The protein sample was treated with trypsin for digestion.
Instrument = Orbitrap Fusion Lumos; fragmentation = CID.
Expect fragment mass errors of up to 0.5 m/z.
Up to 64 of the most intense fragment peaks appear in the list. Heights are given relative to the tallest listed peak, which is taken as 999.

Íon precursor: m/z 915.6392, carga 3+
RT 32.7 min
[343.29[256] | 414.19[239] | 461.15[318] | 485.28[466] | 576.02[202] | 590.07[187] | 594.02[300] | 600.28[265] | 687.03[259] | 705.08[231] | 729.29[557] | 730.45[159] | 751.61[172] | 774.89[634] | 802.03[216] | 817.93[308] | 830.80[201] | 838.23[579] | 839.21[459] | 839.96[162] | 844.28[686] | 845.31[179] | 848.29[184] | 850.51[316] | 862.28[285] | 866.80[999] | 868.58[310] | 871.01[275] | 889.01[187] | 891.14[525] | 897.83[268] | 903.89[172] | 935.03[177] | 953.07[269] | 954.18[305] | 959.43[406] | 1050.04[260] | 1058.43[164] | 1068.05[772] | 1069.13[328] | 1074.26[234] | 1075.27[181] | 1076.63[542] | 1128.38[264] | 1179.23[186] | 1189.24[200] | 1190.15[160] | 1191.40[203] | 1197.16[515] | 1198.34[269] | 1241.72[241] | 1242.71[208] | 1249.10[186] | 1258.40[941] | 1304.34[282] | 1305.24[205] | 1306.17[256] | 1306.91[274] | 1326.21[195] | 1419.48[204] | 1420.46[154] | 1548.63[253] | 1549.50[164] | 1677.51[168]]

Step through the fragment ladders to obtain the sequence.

Precursor m/z = 915.6392, charge = 3+, neutral mass = 2743.896 Da.

The y-ion series, read from the C-terminus, with a start of 19.018 (water plus a proton):
y? 594.02: +575.00 = an unread stretch
y? 838.23: +244.21 = a mass that would fit D + E, or F + P, or L/I + M, or M(+15.99) + P
y? 953.07: +114.84 = D
y? 1068.05: +114.98 = D
y? 1197.16: +129.11 = E
y? 1326.21: +129.05 = E
Interval from the last y ion to the full peptide (MH+): 1418.69 = an unread stretch

Starting from a proton (1.007), the b series reads from the N-terminus:
b1 343.29: +342.28 = L/I with the terminal +229.16
b2 414.19: +70.90 = A
b3 485.28: +71.09 = A
b4 600.28: +115.00 = D
b5 729.29: +129.01 = E
b6 844.28: +114.99 = D
b7 959.43: +115.15 = D
b8 1074.26: +114.83 = D
b9 1189.24: +114.98 = D
b10 1304.34: +115.10 = D
b11 1419.48: +115.14 = D
b12 1548.63: +129.15 = E
b13 1677.51: +128.88 = E

The steps fix [TMT6plex]-LAADEDDDDDDEEDD[gap 244.21][gap 575.00], where a mass stands for residues that they leave open. L is written for L/I.

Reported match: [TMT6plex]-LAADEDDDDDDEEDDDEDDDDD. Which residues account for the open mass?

244.21: DE, 244.070 by calculation
575.00: DDDDD, 575.135 by calculation
Its calculated mass is 2743.906 Da, and the precursor gives 2743.896.

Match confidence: secure, 99%
Fragment assignments: 594.02 [y(5)], 838.23 [y(7)], 953.07 [y(8)], 1068.05 [y(9)], 1197.16 [y(10)], 1326.21 [y(11)], 343.29 [b(1)], 414.19 [b(2)], 485.28 [b(3)], 600.28 [b(4)], 729.29 [b(5)], 844.28 [b(6)], 959.43 [b(7)], 1074.26 [b(8)], 1189.24 [b(9)], 1304.34 [b(10)], 1419.48 [b(11)], 1548.63 [b(12)], 774.89 [b(12)++], 1677.51 [b(13)], 954.18 [b(15)++], 1076.63 [b(17)++], 1191.40 [b(19)++], 1249.10 [b(20)++], 1306.91 [b(21)++], 576.02 [y(5)-H2O], 705.08 [y(6)-H2O], 935.03 [y(8)-H2O], 1179.23 [y(10)-H2O], 730.45 [b(5) iso1], 845.31 [b(6) iso1], 1069.13 [y(9) iso1], 1075.27 [b(8) iso1], 1190.15 [b(9) iso1], 1198.34 [y(10) iso1], 1305.24 [b(10) iso1], 1420.46 [b(11) iso1], 1549.50 [b(12) iso1]